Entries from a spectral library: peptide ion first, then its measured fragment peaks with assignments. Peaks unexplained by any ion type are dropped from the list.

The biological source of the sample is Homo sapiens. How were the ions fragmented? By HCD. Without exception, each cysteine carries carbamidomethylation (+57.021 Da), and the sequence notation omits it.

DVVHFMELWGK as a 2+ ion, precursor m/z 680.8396
110.072[100] "immonium H"
120.081[49] "immonium F"
129.102[61] "y1-H2O"
130.086[28] "y1-NH3"
147.113[45] "y1"
159.092[62] "immonium W"
187.108[55] "a2"
204.134[71] "y2"
215.103[55] "b2"
237.135[22] "int. VH"
243.134[25] "int. EL"
390.212[29] "y3"
451.230[43] "b4"
524.257[83] "y8++"
545.215[10] "int. HFME"
573.794[11] "y9++"
598.297[11] "b5"
763.379[19] "y6"
858.381[49] "b7"
910.451[59] "y7"
971.462[34] "b8"
1047.512[42] "y8"
Estimated confidence: almost certain, 99%

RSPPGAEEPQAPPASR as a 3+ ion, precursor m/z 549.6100
157.097[11] "int. SP-CO"
175.119[8] "y1"
185.092[4] "int. SP"
198.124[4] "int. PQ-CO"
226.119[38] "int. PQ"
241.081[4] "int. EE-H2O"
244.140[7] "b2"
259.093[4] "int. EE"
264.152[17] "y5++"
297.156[18] "int. PQA"
348.178[3] "b7++"
403.710[12] "y8-NH3++"
412.226[35] "y8++"
430.240[18] "y4"
495.270[17] "b5"
510.270[3] "y5-NH3"
527.294[100] "y5"
538.307[9] "a6"
560.775[4] "b11++"
566.305[30] "b6"
598.331[58] "y6"
695.349[33] "b7"
709.360[7] "y7-NH3"
726.387[17] "y7"
796.394[41] "a8"
823.445[43] "y8"
824.389[89] "b8"
Estimated confidence: highly likely, 90%

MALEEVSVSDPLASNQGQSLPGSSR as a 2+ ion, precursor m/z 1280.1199
175.120[4] "y1"
372.177[9] "int. LEE"
443.218[4] "int. ALEE"
445.214[5] "b4"
503.258[100] "y5"
574.253[7] "b5"
616.341[9] "y6"
673.325[6] "b6"
703.379[5] "y7"
742.352[7] "b7-H2O"
842.416[5] "y17-NH3++"
888.445[8] "y9"
1130.562[5] "y11"
1217.590[17] "y12"
1288.630[6] "y13"
1498.774[36] "y15"
1700.819[8] "y17"
Estimated confidence: almost certain, 99%